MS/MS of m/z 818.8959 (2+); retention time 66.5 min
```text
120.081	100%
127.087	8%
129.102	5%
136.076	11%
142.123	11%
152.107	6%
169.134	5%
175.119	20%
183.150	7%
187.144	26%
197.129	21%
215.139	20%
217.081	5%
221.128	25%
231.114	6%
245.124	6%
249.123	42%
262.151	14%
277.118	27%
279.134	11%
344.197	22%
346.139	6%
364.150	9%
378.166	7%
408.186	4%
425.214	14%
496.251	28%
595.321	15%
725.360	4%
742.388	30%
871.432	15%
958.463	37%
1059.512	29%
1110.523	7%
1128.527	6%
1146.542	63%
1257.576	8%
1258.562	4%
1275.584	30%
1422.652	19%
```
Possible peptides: {"LTFESTSEFVAYSR": "secure"}
PTMs: none | Monoisotopic mass: 1635.7781 Da | Error: -0.5 ppm | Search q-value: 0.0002 | Protein match: VWFA domain-containing protein (PTSG_11020, F2USG6) | Location: 25-38
Peak labels:
  120.081 immonium F
  136.076 immonium Y
  175.119 y1
  187.144 a2
  197.129 b2-H2O
  215.139 b2
  217.081 int. ES
  221.128 int. TF-CO
  231.114 int. TF-H2O
  245.124 y2-NH3
  249.123 int. TF
  262.151 y2
  277.118 int. FE
  344.197 b3-H2O
  346.139 int. FES-H2O
  364.150 int. FES
  378.166 int. TFE
  408.186 y3-NH3
  425.214 y3
  496.251 y4
  595.321 y5
  725.360 y6-NH3
  742.388 y6
  871.432 y7
  958.463 y8
  1059.512 y9
  1128.527 y10-H2O
  1146.542 y10
  1257.576 y11-H2O
  1258.562 y11-NH3
  1275.584 y11
  1422.652 y12

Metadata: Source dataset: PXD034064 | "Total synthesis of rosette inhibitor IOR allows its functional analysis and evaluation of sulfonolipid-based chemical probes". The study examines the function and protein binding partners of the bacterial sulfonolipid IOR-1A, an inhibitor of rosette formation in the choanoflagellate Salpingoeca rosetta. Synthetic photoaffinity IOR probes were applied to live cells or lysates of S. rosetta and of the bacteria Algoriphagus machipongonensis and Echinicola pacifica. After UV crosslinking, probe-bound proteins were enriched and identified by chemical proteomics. Peptides were generated by digestion with trypsin.